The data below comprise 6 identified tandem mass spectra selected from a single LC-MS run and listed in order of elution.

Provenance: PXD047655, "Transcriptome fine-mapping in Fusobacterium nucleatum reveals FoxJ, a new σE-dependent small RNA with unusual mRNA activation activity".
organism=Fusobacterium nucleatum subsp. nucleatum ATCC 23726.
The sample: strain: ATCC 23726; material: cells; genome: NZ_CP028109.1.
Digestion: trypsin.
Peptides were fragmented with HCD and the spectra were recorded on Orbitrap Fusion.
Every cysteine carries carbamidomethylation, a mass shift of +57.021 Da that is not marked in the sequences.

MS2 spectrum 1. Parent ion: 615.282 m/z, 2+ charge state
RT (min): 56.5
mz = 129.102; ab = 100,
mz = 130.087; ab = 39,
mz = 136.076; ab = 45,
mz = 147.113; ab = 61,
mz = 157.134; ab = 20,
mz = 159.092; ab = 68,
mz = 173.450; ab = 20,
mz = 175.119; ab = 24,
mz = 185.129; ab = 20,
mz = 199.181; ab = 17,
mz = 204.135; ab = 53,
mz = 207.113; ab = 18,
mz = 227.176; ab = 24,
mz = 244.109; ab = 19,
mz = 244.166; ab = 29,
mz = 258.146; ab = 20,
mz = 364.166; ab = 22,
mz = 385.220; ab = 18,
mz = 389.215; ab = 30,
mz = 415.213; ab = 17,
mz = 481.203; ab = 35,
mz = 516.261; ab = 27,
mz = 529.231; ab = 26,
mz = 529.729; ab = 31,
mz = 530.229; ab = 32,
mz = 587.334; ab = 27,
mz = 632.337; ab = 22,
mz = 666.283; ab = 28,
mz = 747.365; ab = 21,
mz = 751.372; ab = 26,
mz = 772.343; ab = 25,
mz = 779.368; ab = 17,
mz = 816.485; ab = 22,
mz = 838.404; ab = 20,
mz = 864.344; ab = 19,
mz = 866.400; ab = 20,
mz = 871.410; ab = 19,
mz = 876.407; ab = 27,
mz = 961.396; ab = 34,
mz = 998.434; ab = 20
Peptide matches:
#1 RWYCLSCGK	almost certain
Modifications: only the fixed ones | Explained intensity: 43%
Marked peaks: 129.102 -> y1-H2O+, 130.087 -> y1-NH3+, 136.076 -> Y immonium, 147.113 -> y1+, 159.092 -> W immonium, 204.135 -> y2+, 364.166 -> y3+, 666.283 -> b4+, 751.372 -> a5+, 779.368 -> b5+, 838.404 -> a6+, 866.400 -> b6+

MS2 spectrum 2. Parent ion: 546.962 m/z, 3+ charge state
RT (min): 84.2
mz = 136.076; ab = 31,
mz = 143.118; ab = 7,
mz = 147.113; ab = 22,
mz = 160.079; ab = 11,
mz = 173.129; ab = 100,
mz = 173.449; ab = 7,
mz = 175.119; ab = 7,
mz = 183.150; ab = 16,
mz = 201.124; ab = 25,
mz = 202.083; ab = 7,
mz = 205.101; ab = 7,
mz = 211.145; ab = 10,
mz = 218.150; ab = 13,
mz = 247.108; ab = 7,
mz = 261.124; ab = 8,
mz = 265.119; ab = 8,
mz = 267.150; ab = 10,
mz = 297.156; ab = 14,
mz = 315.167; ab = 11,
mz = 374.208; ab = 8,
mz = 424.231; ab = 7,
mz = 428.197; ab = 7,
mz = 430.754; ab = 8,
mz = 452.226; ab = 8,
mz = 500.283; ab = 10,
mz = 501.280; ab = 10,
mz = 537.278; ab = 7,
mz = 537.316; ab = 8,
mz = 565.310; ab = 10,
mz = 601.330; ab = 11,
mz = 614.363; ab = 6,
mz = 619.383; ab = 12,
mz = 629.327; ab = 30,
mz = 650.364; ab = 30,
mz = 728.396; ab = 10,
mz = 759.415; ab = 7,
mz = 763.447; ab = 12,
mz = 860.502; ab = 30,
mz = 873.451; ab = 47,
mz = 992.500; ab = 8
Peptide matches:
#1 RTLEEVYEPYLVK	highly likely
Modifications: none | Explained intensity: 31%
Marked peaks: 136.076 -> Y immonium, 147.113 -> y1+, 315.167 -> b5++, 374.208 -> internal PYL, 500.283 -> b4+, 601.330 -> a5+, 619.383 -> y5+, 629.327 -> b5+, 728.396 -> b6+, 873.451 -> b7-H2O+

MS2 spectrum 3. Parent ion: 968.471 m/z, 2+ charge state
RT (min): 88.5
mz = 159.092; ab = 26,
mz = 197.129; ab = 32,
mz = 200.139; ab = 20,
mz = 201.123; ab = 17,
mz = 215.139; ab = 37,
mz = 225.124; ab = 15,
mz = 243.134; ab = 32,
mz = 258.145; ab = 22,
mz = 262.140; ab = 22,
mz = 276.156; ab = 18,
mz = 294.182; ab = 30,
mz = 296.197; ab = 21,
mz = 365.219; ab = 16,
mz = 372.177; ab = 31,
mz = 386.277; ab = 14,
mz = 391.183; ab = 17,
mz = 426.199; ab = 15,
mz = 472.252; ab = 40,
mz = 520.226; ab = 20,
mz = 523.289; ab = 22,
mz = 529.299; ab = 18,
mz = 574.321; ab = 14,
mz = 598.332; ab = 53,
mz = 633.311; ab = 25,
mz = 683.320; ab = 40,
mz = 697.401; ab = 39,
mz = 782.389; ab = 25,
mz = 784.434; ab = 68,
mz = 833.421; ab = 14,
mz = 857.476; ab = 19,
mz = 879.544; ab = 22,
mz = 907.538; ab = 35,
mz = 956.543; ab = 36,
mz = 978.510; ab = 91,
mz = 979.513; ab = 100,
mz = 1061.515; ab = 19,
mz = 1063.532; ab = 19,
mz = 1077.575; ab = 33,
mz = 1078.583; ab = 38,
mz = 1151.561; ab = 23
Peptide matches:
#1 KMIEEMINNSLLEDEK	highly likely
Modifications: none | Explained intensity: 11%
Marked peaks: 258.145 -> y2-H2O+, 276.156 -> y2+, 391.183 -> y3+, 520.226 -> y4+, 633.311 -> y5+, 833.421 -> y7+, 1061.515 -> y9+
Likely also present: KATIDNTIVPVVCGTAFK/2 at m/z 967.53, with 200.139 -> b2+, 294.182 -> y2+, 365.219 -> y3+, 523.289 -> y5+, 529.299 -> b5+, 683.320 -> y6+, 782.389 -> y7+, 857.476 -> b8+, 956.543 -> b9+, 978.510 -> y9+, 1077.575 -> y10+

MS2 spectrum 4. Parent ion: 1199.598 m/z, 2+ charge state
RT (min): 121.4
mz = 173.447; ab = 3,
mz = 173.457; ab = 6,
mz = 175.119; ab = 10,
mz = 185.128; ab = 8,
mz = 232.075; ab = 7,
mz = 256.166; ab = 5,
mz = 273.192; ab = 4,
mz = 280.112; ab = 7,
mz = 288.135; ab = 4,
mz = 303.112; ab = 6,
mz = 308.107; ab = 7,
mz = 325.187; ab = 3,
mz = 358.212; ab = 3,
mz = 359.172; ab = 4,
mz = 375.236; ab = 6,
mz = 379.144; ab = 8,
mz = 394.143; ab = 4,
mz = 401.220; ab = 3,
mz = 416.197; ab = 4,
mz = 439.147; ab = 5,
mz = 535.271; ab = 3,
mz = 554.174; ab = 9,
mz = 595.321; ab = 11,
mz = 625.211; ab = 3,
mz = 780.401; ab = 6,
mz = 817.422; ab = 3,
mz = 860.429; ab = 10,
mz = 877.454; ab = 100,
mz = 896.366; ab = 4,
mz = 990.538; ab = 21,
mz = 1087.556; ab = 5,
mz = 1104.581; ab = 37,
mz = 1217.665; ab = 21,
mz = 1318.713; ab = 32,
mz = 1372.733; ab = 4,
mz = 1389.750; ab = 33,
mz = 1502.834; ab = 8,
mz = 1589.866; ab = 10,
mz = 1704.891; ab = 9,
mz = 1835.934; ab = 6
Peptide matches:
#1 LAACFMDSLATLNLPGQGYSIR	almost certain
Modifications: only the fixed ones | Explained intensity: 92%
Marked peaks: 175.119 -> y1+, 185.128 -> b2+, 232.075 -> internal AC, 256.166 -> b3+, 280.112 -> internal CF-CO, 303.112 -> internal AAC, 308.107 -> internal CF, 325.187 -> internal NLP, 358.212 -> y3-NH3+, 375.236 -> y3+, 379.144 -> internal ACF, 394.143 -> internal FMD, 416.197 -> b4+, 439.147 -> internal CFM, 554.174 -> internal CFMD, 595.321 -> y5+, 780.401 -> y7+, 860.429 -> y8-NH3+, 877.454 -> y8+, 896.366 -> b8+, 990.538 -> y9+, 1087.556 -> y10-NH3+, 1104.581 -> y10+, 1217.665 -> y11+, 1318.713 -> y12+, 1372.733 -> y13-NH3+, 1389.750 -> y13+, 1502.834 -> y14+, 1589.866 -> y15+, 1704.891 -> y16+, 1835.934 -> y17+

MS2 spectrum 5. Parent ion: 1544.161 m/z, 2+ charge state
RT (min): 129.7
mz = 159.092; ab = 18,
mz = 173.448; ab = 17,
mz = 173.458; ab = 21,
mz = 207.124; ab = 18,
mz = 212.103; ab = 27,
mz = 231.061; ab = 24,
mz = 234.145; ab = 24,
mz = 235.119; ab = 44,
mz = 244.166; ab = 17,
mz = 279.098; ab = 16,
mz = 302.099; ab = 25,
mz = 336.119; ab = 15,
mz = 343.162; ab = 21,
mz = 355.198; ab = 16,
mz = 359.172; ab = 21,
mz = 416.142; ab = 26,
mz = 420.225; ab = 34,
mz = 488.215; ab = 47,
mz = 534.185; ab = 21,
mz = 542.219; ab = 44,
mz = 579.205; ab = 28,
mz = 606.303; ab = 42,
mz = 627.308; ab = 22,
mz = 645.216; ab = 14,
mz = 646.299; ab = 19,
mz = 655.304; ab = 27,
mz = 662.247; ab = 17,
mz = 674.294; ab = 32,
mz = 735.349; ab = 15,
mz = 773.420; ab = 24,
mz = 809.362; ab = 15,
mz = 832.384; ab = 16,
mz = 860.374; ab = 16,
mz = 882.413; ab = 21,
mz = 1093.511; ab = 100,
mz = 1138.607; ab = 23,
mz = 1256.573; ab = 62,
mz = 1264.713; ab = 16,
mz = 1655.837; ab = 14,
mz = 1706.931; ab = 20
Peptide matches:
#1 DDANYTYDYGDYYVIYPNFEWWSK	highly likely
Modifications: none | Explained intensity: 59%
Marked peaks: 159.092 -> W immonium, 212.103 -> internal PN, 231.061 -> b2+, 234.145 -> y2+, 279.098 -> internal YD, 302.099 -> b3+, 336.119 -> internal DYG, 359.172 -> internal PNF, 416.142 -> b4+, 420.225 -> y3+, 488.215 -> internal PNFE, 579.205 -> b5+, 606.303 -> y4+, 662.247 -> b6-H2O+, 674.294 -> internal PNFEW, 735.349 -> y5+, 860.374 -> internal PNFEWW, 882.413 -> y6+, 1093.511 -> y8+, 1256.573 -> y9+

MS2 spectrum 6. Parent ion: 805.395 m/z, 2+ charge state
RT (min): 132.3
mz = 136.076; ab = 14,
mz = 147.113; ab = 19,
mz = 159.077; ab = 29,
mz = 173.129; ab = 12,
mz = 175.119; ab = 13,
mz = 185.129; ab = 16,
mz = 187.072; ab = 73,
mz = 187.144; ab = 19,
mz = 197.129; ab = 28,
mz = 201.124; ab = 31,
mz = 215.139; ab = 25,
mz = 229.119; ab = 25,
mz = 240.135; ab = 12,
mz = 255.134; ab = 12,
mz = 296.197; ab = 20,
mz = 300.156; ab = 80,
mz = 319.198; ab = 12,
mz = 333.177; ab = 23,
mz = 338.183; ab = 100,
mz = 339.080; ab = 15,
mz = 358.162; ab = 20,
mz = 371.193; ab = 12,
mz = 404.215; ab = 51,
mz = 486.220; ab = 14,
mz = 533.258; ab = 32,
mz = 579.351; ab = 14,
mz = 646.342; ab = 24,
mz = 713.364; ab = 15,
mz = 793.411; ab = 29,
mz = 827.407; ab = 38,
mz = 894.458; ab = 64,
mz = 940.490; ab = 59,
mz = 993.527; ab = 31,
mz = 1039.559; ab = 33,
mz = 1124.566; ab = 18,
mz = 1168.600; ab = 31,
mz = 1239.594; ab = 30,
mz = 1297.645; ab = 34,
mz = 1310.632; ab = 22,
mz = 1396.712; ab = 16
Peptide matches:
#1 DALADMVTFLEAGEK	almost certain
Modifications: none | Explained intensity: 52%
Marked peaks: 147.113 -> y1+, 159.077 -> a2+, 173.129 -> internal VT-CO, 185.129 -> internal AL, 187.072 -> b2+, 201.124 -> internal VT, 300.156 -> b3+, 333.177 -> y3+, 371.193 -> b4+, 404.215 -> y4+, 486.220 -> b5+, 533.258 -> y5+, 646.342 -> y6+, 793.411 -> y7+, 894.458 -> y8+, 993.527 -> y9+, 1124.566 -> y10+, 1239.594 -> y11+, 1310.632 -> y12+
Likely also present: LTVEEVLNFLDYR/2 at m/z 805.93, with 175.119 -> y1+, 215.139 -> b2+, 338.183 -> y2+, 713.364 -> y5+, 827.407 -> y6+, 940.490 -> y7+, 1039.559 -> y8+, 1168.600 -> y9+, 1297.645 -> y10+, 1396.712 -> y11+